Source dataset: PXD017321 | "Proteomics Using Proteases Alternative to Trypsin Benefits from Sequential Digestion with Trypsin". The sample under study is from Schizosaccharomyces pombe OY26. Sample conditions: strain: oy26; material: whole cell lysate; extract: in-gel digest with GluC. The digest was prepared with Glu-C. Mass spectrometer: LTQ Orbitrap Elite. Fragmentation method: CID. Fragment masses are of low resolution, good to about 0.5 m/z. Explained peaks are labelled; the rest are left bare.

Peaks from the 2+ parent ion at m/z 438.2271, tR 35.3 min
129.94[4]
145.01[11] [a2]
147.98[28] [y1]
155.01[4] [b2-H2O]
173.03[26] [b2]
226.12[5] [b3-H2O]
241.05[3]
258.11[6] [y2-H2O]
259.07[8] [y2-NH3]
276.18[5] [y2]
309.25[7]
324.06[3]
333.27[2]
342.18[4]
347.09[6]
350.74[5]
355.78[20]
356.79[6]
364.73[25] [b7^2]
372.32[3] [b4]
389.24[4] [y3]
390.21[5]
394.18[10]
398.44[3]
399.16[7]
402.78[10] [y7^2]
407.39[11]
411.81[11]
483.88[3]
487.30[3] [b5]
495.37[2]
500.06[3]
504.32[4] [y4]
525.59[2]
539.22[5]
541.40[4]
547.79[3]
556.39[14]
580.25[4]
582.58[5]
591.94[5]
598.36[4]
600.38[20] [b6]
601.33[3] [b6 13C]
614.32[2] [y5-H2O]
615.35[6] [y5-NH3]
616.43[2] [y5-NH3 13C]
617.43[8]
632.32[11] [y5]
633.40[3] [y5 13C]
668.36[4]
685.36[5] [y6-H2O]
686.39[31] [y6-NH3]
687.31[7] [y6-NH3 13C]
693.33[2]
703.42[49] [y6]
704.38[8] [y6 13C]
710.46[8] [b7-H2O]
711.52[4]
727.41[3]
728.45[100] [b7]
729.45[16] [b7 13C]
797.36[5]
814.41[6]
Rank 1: ATAKDLQE - near certain, 99%
Modifications: none
Theoretical neutral mass: 874.4396 Da
Backbone bonds with an ion: 7 of 7
From protein: Methionine aminopeptidase 2 (fma2, O60085)
Protein positions: 9-16
Organism: Schizosaccharomyces pombe